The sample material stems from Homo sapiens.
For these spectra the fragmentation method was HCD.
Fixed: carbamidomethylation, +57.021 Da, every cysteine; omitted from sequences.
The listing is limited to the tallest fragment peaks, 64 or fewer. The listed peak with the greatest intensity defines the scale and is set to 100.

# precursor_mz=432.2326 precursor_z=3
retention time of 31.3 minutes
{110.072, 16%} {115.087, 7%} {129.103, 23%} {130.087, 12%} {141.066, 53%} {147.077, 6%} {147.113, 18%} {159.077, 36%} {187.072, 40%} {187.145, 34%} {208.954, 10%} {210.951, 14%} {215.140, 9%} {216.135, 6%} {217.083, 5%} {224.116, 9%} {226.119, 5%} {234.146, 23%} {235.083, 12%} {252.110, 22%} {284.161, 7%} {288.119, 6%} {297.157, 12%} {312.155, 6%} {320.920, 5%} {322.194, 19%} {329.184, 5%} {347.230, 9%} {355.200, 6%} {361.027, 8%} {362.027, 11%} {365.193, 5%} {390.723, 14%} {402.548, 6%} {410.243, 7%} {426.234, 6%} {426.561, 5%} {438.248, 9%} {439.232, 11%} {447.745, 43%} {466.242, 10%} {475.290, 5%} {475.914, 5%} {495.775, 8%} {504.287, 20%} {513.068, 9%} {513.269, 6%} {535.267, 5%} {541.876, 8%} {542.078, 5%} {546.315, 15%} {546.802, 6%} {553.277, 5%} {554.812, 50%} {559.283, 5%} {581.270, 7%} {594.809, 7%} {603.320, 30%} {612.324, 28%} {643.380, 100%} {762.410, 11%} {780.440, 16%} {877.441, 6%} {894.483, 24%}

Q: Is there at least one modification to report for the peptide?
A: The answer is no.

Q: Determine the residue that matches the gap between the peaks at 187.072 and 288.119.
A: Peak-to-peak difference 101.047; matches threonine (T), residue mass 101.048.

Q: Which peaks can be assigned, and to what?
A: {"110.072": "immonium H", "129.103": "y1-H2O", "130.087": "y1-NH3", "147.113": "y1", "159.077": "a2", "187.072": "b2", "187.145": "int. TI-CO", "215.140": "int. TI", "216.135": "y2-H2O", "217.083": "int. DT", "224.116": "int. NH-CO", "234.146": "y2", "252.110": "int. NH", "288.119": "b3", "297.157": "int. PAQ", "322.194": "y6++", "329.184": "int. TIN", "347.230": "y3", "365.193": "int. INH", "390.723": "y7++", "410.243": "int. PAQL", "439.232": "y8-NH3++", "447.745": "y8++", "466.242": "int. TINH", "475.290": "y4", "495.775": "y9-NH3++", "504.287": "y9++", "554.812": "y10++", "603.320": "y11-H2O++", "612.324": "y11++", "643.380": "y6", "780.440": "y7", "894.483": "y8"}

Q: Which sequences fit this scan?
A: {"ADTINHPAQLSK": "very high, 99%"}

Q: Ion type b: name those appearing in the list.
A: b2 and b3.

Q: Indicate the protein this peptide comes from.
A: Voltage-dependent L-type calcium channel subunit beta-1 (CACNB1, Q02641), residues 323 to 334; the same sequence is also encoded elsewhere (other genes: 1).

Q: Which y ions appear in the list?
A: y1, y2, y3, y4, y6, y7, y8, y9, y10 and y11.